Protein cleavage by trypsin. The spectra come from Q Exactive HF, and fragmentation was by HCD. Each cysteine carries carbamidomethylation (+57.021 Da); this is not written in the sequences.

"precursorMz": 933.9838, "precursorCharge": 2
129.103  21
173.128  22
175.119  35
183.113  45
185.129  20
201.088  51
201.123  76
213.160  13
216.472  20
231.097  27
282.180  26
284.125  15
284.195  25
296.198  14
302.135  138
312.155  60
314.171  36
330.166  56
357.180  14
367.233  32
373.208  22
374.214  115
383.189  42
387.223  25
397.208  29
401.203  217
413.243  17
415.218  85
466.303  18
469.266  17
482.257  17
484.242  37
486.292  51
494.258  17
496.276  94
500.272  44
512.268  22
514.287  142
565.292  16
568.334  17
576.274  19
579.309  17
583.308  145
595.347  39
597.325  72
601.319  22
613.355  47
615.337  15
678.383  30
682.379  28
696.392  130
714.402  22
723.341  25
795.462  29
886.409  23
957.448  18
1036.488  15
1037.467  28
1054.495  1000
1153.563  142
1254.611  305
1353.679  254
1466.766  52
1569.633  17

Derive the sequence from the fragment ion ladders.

The neutral mass calculated from the precursor m/z 933.9838 and charge 2+ is 1865.953 Da.

We read the y series from the C-terminus, starting from water plus a proton (19.018):
y1 175.119: +156.101 = R
y3 374.214: +199.095 = a mass that would fit A + Q
y5 576.274: +202.060 = a mass that would fit A + M, or D + S
y6 723.341: +147.067 = F
y7 886.409: +163.068 = Y
y8 957.448: +71.039 = A
y9 1054.495: +97.047 = P
y10 1153.563: +99.068 = V
y11 1254.611: +101.048 = T
y12 1353.679: +99.068 = V
y13 1466.766: +113.087 = L/I
Delta mass, final y ion to intact peptide (MH+): 400.19 = a gap (residues unknown)

With a proton (1.007) as the starting point, the b ladder from the N-terminus reads:
b2 201.123: +200.116 = a mass that would fit L/I + S, or T + V
b3 330.166: +129.043 = E
b4 401.203: +71.037 = A
b5 514.287: +113.084 = L/I
b6 613.355: +99.068 = V
b7 714.402: +101.047 = T

These singly charged ions give only part of the sequence: (200.116 Da)EALVTVPAYF(202.060 Da)(199.095 Da)R. Any L could be I.

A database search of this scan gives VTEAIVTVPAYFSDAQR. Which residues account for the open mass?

Gap 200.116 -> VT (200.116)
Gap 202.060 -> SD (202.059)
Gap 199.095 -> AQ (199.096)
The whole peptide comes to 1865.952 Da, against 1865.953 measured.

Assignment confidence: very strong
What each peak is: a2 (173.128) | y1 (175.119) | b2-H2O (183.113) | int. AI (185.129) | int. EA (201.088) | b2 (201.123) | int. IV (213.160) | int. TE (231.097) | int. TEA-H2O (284.125) | int. AIV (284.195) | int. TEA (302.135) | b3-H2O (312.155) | int. EAI (314.171) | b3 (330.166) | a4 (373.208) | y3 (374.214) | b4-H2O (383.189) | b4 (401.203) | int. TEAI (415.218) | a5 (486.292) | b5-H2O (496.276) | b5 (514.287) | y5 (576.274) | b6-H2O (595.347) | b6 (613.355) | b7-H2O (696.392) | b7 (714.402) | y6 (723.341) | b8-H2O (795.462) | y7 (886.409) | y8 (957.448) | y9-H2O (1036.488) | y9-NH3 (1037.467) | y9 (1054.495) | y10 (1153.563) | y11 (1254.611) | y12 (1353.679) | y13 (1466.766)